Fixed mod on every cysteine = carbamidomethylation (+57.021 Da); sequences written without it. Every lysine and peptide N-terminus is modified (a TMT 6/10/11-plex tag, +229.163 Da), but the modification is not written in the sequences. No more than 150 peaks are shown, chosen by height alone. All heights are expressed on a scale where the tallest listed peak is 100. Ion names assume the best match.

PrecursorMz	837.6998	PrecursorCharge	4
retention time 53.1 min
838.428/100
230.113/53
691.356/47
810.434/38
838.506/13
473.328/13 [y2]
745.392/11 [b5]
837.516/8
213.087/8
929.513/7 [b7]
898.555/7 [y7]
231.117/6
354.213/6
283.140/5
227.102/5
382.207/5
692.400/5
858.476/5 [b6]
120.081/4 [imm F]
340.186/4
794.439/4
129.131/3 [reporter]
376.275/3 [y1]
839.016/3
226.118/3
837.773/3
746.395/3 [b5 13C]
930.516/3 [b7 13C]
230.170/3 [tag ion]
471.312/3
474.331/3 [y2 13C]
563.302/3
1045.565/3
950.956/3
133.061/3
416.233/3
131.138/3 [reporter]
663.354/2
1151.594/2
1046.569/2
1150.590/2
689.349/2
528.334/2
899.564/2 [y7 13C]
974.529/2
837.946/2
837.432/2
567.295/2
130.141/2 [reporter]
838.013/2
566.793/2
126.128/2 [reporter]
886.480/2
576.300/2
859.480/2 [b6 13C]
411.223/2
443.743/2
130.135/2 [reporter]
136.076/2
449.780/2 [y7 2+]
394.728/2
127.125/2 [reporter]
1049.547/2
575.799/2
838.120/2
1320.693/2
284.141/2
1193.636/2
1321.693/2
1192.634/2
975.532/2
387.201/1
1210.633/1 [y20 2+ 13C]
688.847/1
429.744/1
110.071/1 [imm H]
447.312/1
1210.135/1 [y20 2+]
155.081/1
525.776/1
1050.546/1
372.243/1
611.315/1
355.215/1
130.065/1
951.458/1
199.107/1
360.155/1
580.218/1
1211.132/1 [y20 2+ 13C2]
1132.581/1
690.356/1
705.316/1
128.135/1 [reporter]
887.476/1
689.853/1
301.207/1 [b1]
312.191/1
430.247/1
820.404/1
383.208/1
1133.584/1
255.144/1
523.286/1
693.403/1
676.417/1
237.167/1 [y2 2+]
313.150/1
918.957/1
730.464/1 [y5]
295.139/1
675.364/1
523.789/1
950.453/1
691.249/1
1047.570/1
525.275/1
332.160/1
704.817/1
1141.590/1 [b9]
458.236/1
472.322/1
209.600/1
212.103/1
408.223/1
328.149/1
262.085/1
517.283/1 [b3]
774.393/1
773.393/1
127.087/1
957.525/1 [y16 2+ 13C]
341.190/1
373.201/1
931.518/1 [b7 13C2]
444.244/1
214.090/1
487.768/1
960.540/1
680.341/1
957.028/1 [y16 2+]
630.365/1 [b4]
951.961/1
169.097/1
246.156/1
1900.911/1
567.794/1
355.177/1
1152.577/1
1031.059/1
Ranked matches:
1. AESLDIAPDFFDNADIHVHIPAGSIPK: fairly confident
Molecular formula: C147[13C]8H237N35[15N]2O45 | Calculated mass: 3346.7603 Da | Mass error: +2.9 ppm | Share of listed intensity explained: 17% | Protein: endopeptidase La (E8L03_15900, A0ABX6NI45) | Measured neutral mass: 3346.770 Da

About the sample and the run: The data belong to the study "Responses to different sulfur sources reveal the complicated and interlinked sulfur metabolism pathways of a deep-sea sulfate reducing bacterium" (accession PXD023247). The sample originates from Oceanidesulfovibrio marinus. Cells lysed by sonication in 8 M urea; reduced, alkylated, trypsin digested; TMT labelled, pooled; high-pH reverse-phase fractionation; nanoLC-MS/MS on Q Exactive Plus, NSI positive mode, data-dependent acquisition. Conditions of this sample: run type: fraction series; strain: CS1; material: cells. Proteins were digested with trypsin. Recorded with HCD fragmentation (instrument: Q Exactive Plus).